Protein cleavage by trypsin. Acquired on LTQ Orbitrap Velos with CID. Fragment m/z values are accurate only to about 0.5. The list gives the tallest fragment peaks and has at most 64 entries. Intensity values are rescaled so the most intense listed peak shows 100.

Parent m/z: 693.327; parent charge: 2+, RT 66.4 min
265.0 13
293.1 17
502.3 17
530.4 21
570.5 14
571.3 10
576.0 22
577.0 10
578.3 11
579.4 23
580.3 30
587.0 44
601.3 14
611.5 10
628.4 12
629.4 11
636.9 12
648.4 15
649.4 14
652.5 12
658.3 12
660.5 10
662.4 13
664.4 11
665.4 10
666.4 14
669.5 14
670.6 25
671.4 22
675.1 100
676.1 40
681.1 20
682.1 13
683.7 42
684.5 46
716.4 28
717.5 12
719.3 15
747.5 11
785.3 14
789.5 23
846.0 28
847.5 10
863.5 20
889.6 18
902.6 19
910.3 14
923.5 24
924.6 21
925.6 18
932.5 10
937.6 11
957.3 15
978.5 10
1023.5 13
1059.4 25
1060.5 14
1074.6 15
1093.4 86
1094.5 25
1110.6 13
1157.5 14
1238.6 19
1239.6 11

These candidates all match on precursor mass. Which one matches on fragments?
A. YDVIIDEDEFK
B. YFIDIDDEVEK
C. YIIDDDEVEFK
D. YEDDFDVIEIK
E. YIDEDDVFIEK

It is D, YEDDFDVIEIK.

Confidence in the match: almost certain
Peak identities:
mz,ion
502.3,y4
601.3,y5
716.4,y6
863.5,y7
978.5,y8
1093.4,y9
293.1,b2
785.3,b6
265.0,a2
684.5,prec-H2O++
717.5,y6 M+1
1094.5,y9 M+1